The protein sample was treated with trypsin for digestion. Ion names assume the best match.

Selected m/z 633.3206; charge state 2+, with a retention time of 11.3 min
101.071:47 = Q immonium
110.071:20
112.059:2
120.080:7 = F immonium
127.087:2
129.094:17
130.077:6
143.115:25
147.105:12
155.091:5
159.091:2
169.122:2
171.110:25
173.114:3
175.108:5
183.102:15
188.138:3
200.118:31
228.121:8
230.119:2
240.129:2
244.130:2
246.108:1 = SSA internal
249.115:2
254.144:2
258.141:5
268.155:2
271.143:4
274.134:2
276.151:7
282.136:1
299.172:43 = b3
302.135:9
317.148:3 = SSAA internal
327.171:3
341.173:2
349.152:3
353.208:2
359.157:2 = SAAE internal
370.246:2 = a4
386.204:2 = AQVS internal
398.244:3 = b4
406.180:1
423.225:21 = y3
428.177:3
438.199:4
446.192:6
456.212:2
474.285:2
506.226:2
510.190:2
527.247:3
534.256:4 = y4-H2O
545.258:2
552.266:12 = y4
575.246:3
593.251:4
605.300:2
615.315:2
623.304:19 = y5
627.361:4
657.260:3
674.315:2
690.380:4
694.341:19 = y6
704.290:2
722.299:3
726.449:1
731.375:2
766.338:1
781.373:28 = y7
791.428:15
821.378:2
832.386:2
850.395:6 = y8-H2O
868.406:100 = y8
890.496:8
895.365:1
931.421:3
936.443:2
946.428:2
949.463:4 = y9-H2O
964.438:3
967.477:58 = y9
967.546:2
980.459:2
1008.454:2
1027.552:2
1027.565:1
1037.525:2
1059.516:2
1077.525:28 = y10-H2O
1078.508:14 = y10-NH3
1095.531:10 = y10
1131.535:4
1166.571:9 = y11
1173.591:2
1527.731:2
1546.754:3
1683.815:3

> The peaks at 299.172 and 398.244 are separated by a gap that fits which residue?
The difference is 99.072, which corresponds to valine (V), residue mass 99.068.

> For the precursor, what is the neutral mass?
It is 1264.627 Da, since (m/z − 1.00728) × 2 gives that value.

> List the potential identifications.
VAQVSSAAEFEK (prob. 0.99)
Probable second peptide in the scan: ITHEQDFHVTSETVVR [z=3] - 690.380 (y6) | 791.428 (y7) | 890.496 (y8) | 1008.454 (b8) | 1027.552 (y9) | 1546.754 (y13) | 1683.815 (y14)